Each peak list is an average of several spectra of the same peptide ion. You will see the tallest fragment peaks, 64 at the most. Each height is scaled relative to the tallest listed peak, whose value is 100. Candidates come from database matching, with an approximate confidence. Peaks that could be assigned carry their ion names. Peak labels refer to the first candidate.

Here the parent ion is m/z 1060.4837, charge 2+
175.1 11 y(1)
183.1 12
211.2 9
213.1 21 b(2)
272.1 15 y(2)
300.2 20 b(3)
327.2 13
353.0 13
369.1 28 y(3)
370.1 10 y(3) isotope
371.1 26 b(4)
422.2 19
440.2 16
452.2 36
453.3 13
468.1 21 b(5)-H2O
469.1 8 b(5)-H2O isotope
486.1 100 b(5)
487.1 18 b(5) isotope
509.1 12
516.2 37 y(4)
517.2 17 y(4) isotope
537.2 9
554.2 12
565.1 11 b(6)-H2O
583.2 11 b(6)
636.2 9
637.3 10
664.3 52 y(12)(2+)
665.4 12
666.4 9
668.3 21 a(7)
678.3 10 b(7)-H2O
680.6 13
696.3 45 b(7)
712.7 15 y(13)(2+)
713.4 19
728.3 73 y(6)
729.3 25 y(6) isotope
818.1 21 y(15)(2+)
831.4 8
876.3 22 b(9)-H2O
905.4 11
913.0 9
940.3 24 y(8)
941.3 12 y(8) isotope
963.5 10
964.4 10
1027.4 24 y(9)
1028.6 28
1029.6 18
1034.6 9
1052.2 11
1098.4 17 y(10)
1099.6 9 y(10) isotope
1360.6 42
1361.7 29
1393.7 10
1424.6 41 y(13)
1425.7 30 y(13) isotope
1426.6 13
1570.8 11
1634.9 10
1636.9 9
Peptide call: PDSADPLPTQASPDPDM(ox)PPR
Probability: 99%
Explained intensity: 63%

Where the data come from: The biological material was derived from Zea mays. Acquired with HCD fragmentation. Fragment m/z values are accurate only to about 0.5.